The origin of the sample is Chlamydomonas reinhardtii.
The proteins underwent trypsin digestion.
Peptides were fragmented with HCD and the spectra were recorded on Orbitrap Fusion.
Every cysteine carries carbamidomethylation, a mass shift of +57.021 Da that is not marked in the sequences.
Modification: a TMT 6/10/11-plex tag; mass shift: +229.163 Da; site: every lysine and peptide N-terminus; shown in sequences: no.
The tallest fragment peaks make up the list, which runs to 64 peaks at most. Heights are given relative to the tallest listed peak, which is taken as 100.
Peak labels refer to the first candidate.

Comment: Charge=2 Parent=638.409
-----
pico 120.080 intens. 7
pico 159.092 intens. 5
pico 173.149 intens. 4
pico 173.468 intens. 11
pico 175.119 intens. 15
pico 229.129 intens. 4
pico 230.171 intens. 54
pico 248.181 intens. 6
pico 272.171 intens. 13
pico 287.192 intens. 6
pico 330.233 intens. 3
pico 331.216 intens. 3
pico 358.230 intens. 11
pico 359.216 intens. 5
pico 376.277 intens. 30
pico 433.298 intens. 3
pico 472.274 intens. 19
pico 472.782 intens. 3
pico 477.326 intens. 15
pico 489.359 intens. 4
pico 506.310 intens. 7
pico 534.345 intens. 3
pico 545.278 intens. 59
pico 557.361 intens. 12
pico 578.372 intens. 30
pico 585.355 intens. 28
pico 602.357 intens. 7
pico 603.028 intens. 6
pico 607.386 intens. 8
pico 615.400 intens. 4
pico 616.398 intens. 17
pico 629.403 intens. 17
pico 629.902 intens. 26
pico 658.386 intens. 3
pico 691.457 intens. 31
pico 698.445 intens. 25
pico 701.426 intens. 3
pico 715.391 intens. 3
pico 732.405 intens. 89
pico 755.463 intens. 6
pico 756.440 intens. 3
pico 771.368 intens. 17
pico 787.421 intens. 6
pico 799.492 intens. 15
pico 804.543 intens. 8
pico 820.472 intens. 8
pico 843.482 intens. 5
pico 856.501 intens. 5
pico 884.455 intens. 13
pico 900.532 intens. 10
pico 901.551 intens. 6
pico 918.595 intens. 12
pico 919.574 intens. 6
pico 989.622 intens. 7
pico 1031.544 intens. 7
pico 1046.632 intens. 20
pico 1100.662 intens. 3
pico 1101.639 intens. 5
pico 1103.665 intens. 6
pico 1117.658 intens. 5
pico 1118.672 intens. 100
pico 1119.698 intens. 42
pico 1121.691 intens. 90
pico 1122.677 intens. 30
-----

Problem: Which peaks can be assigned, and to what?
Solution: 376.277 [y1 +K]; 477.326 [y2 +T]; 578.372 [y3 +T]; 691.457 [y4 +L]; 804.543 [y5 +I]; 918.595 [y6 +N]; 989.622 [y7 +A]; 287.192 [b1 +G]; 358.230 [b2 +A]; 472.274 [b3 +N]; 585.355 [b4 +I]; 698.445 [b5 +L]; 799.492 [b6 +T]; 900.532 [b7 +T]; 901.551 [y6-NH3]; 330.233 [a2]; 557.361 [a4]; 629.403 [p-H2O 2+]; 629.902 [p-NH3 2+]; 230.171 [whole tag]

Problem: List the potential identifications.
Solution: GANILTTK
How sure: 0.99
Competing matches: n/a

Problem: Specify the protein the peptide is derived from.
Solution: non-specific serine/threonine protein kinase (CHLRE_01g016570v5, A0A2K3E5W6), residues 138 to 145.